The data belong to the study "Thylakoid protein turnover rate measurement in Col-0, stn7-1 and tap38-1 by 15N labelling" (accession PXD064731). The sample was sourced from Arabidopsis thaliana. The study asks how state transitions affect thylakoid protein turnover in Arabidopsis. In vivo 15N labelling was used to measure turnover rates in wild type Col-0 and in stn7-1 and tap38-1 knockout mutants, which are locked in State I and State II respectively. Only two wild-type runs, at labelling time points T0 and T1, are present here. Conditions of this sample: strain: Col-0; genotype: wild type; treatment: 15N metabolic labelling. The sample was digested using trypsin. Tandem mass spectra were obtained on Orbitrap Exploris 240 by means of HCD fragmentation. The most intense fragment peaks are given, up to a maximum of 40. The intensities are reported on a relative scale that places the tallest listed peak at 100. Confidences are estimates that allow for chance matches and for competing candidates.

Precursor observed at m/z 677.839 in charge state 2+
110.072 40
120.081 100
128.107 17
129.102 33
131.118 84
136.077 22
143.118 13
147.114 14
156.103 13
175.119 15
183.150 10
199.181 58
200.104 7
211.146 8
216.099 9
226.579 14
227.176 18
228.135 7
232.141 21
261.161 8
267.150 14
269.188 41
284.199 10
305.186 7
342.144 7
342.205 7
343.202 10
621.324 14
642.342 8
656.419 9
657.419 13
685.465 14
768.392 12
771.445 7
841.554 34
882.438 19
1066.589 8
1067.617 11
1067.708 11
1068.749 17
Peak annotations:
120.08 → imm F
129.10 → y1-H2O
882.44 → y8
147.11 → y1
621.32 → y6
768.39 → y7
305.19 → y3
342.14 → b3-H2O
Top candidate: (pyro)-QTFLNFSQTASK [fairly confident, 90%]
Modifications: cyclisation to pyroglutamate on the N-terminus
Monoisotopic mass: 1353.6565 Da
Residues whose order the peaks leave open: Q1-L4, S7-T9, A10-S11